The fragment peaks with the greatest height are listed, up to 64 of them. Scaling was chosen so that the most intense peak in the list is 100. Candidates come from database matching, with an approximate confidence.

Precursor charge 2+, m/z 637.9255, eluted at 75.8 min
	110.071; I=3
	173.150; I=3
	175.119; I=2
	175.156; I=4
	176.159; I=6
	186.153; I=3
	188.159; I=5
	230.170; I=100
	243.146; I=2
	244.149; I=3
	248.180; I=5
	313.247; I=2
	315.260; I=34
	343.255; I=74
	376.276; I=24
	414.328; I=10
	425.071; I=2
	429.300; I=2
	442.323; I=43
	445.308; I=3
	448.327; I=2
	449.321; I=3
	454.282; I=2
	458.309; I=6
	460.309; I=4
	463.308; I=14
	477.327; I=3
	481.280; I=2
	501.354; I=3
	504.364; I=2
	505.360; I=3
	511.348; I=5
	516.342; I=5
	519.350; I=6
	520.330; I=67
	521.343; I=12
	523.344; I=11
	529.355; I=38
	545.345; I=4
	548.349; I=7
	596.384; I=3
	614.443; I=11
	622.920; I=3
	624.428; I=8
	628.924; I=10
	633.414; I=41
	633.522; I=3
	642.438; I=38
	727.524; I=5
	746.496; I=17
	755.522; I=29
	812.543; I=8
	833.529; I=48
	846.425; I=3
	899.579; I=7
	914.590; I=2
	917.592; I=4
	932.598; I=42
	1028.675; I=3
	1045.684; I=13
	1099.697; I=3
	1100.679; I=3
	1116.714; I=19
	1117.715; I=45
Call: [TMT6plex]-LVSLIGSK[TMT6plex] (almost certain, 99%)
Mods: a TMT 6/10/11-plex tag on the N-terminus and a TMT 6/10/11-plex tag on K8
Formula: C53[13C]8H109N11[15N]2O15
Calculated mass: 1273.8375 Da
Intensity explained: 75%
Bonds covered: 7 of 7
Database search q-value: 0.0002
Observed mass: 1273.836 Da
Order not fixed by the main ion series: none
Peak assignments:
- y1, 376.276
- y2, 463.308
- y3, 520.330
- y4, 633.414
- y5, 746.496
- y6, 833.529
- y7, 932.598
- b1, 343.255
- b2, 442.323
- b3, 529.355
- b4, 642.438
- b5, 755.522
- b6, 812.543
- b7, 899.579
- y7-H2O, 914.590
- b3-H2O, 511.348
- b4-H2O, 624.428
- a1, 315.260
- a2, 414.328
- a4, 614.443
- a5, 727.524
- p-H2O^2+, 628.924
- cleaved tag, 230.170

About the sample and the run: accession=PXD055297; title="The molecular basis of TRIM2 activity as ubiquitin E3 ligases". Organisms in this study: Homo sapiens and Mus musculus. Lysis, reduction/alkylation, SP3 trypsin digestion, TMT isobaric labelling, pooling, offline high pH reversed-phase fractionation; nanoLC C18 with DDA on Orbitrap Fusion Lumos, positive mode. Digestion: trypsin. Precursor fragmentation: HCD.